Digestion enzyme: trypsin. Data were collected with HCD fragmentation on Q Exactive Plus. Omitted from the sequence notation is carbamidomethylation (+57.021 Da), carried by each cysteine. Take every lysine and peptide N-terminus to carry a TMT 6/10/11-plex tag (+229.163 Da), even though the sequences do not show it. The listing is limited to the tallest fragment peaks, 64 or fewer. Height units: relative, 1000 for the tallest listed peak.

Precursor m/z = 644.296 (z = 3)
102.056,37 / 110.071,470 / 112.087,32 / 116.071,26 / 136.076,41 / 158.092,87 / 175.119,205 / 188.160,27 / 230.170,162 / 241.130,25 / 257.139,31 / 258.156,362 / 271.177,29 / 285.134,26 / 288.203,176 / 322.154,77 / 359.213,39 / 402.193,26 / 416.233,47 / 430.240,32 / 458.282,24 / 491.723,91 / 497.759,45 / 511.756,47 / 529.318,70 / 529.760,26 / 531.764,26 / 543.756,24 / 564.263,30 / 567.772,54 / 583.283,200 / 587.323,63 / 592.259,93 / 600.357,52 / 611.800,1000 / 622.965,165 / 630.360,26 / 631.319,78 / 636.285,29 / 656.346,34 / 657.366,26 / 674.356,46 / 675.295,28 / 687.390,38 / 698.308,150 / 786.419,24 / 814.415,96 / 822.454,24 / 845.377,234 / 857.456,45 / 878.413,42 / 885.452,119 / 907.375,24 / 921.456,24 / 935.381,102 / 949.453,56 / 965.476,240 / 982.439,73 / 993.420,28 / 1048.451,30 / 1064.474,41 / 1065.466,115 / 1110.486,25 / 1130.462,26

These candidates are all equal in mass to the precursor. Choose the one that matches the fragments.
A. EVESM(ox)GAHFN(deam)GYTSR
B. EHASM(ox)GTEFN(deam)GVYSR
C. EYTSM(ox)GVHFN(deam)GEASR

A - EVESM(ox)GAHFN(deam)GYTSR. A count of matched b and y ions gives 14 for A, 2 for B and 2 for C.

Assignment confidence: almost certain, 99%
Fragment matches: 175.119 (y1+); 583.283 (y5+); 698.308 (y6+); 845.377 (y7+); 982.439 (y8+); 491.723 (y8++); 1110.486 (y10+); 359.213 (b1+); 458.282 (b2+); 587.323 (b3+); 674.356 (b4+); 878.413 (b6+); 949.453 (b7+); 543.756 (b8++); 158.092 (y1-NH3+); 656.346 (b4-H2O+); 814.415 (b6-CH4SO+); 885.452 (b7-CH4SO+); 921.456 (a7+); 622.965 (parent-CH4SO+++); 102.056 (E immonium); 110.071 (H immonium); 112.087 (R-NH3 immonium); 136.076 (Y immonium); 230.170 (tag ion)